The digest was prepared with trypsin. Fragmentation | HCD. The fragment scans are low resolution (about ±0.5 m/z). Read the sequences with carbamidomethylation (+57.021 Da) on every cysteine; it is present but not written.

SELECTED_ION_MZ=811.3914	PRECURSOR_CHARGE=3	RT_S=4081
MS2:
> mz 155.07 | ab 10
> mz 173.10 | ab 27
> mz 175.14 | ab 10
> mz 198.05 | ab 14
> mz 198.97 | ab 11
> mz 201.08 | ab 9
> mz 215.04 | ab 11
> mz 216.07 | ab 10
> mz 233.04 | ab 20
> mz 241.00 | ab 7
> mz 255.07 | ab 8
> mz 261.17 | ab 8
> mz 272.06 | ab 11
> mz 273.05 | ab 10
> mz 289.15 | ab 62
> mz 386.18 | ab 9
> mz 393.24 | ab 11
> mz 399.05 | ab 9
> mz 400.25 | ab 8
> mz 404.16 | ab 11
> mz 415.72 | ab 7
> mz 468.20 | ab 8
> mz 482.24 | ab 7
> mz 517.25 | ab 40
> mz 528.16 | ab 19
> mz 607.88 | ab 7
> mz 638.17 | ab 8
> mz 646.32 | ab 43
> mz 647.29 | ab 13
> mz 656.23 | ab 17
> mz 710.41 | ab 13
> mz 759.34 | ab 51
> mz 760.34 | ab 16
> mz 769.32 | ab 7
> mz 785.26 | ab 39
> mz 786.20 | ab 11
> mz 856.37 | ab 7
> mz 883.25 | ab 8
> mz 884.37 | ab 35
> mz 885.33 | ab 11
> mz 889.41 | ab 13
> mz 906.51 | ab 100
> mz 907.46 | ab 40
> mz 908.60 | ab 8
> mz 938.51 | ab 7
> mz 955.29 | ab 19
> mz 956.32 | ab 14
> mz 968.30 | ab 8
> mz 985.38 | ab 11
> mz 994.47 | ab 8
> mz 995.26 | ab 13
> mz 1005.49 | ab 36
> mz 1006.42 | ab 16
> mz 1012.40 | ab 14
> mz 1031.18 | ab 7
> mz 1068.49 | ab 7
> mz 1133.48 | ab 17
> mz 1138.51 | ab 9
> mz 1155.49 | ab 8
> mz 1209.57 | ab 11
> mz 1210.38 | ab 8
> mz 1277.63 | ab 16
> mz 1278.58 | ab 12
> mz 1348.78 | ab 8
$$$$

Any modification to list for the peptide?
None to report.

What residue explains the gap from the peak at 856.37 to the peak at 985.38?
The match is glutamate (E): gap 129.01, residue mass 129.04.

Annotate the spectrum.
175.14 → y1
289.15 → y2
404.16 → y3
517.25 → y4
646.32 → y5
759.34 → y6
906.51 → y7
1005.49 → y8
1133.48 → y9
1277.63 → y11
1348.78 → y12
1068.49 → y19^2
201.08 → b2
856.37 → b8
985.38 → b9
1155.49 → b11
272.06 → y2-17
386.18 → y3-18
889.41 → y7-17
968.30 → b9-17
1138.51 → b11-17
173.10 → a2
647.29 → y5 13C
760.34 → y6 13C
907.46 → y7 13C
1006.42 → y8 13C
1278.58 → y11 13C

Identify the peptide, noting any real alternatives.
1. SLPGDEEQEVAGSQVFLEIDNR 0.99

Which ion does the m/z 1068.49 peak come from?
The signal at m/z 1068.49 corresponds to y19^2, namely the last 19 residues (GDEEQEVAGSQVFLEIDNR), charge 2+.

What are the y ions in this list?
y1, y2, y3, y4, y5, y6, y7, y8, y9, y11, y12 and y19.

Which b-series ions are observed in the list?
b2, b8, b9 and b11.

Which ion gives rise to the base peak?
m/z 906.51, ion y7, the last 7 residues (FLEIDNR), charge 1+.